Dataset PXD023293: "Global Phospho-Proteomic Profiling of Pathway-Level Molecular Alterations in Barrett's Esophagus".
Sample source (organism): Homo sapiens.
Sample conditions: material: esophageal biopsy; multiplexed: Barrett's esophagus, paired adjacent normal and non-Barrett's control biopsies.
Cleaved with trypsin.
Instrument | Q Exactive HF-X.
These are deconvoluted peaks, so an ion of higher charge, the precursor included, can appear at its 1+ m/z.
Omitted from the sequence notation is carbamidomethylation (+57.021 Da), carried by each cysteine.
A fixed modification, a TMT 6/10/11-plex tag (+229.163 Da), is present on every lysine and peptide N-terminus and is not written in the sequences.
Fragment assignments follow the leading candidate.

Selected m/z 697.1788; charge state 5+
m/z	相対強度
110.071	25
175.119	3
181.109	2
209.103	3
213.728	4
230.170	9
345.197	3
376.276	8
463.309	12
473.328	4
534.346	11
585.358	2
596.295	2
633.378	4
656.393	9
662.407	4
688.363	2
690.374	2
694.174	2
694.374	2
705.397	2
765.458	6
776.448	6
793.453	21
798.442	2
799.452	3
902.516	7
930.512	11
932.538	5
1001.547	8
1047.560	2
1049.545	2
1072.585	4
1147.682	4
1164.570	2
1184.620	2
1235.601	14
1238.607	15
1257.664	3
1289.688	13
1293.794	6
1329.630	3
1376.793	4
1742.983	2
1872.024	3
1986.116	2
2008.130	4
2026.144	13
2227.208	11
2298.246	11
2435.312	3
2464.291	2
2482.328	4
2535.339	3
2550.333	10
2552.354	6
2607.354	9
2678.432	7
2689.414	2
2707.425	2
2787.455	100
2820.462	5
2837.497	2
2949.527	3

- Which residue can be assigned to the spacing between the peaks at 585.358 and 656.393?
  It works out to 71.035, which fits alanine (A) (residue mass 71.037).

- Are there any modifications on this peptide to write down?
  Yes, it is modified: deamidation on N21.

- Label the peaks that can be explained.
  y1 376.276; y2 463.309; y3 534.346; y4 662.407; y5 776.448; y7 932.538; y8 1047.560; y9 1184.620; y21 2552.354; y22 2689.414; b4 585.358; b5 656.393; b6 793.453; b7 930.512; b8 1001.547; b9 1072.585; b11 1257.664; b14 1742.983; b15 1872.024; b18 2227.208; b19 2298.246; b20 2435.312; b21 2550.333; b22 2607.354; b24 2820.462; y20-NH3 2464.291; y21-NH3 2535.339; a6 765.458; a7 902.516; int. AH-CO 181.109; int. AH 209.103; Imm-H 110.071; cleaved tag 230.170

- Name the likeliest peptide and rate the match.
  LGQGAHHAAGQAGKELQNAHN[Deamidated]GVNQASK
Match probability: 0.99

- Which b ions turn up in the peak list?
  b4, b5, b6, b7, b8, b9, b11, b14, b15, b18, b19, b20, b21, b22 and b24.

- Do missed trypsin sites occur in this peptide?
  1: after K14.